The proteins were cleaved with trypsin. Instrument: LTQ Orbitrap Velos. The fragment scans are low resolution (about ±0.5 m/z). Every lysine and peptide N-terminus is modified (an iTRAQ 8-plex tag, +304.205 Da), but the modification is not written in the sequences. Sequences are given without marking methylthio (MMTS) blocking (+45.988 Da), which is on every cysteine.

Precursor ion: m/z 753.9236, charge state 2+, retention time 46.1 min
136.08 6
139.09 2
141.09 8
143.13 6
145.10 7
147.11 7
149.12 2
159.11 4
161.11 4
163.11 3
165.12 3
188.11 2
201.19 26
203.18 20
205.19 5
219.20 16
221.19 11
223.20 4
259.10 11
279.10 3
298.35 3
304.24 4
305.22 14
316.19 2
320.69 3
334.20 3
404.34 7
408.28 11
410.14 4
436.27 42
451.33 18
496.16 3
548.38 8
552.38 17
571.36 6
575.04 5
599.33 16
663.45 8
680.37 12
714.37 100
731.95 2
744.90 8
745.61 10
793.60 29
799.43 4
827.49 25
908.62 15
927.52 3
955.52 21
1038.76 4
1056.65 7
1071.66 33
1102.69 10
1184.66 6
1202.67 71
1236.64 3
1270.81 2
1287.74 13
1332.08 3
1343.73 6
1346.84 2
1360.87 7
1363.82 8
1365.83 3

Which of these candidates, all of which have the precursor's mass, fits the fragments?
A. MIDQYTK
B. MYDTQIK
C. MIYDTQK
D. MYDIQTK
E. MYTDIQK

D; MYDIQTK.

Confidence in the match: near certain, 99%
Ions assigned: 136.08 is imm Y, 408.28 is a1, 436.27 is b1, 451.33 is y1, 552.38 is y2, 571.36 is a2, 599.33 is b2, 663.45 is y3-NH3, 680.37 is y3, 714.37 is b3, 744.90 is precursor-H2O 2+, 793.60 is y4, 799.43 is a4, 827.49 is b4, 908.62 is y5, 927.52 is a5, 955.52 is b5, 1056.65 is b6, 1071.66 is y6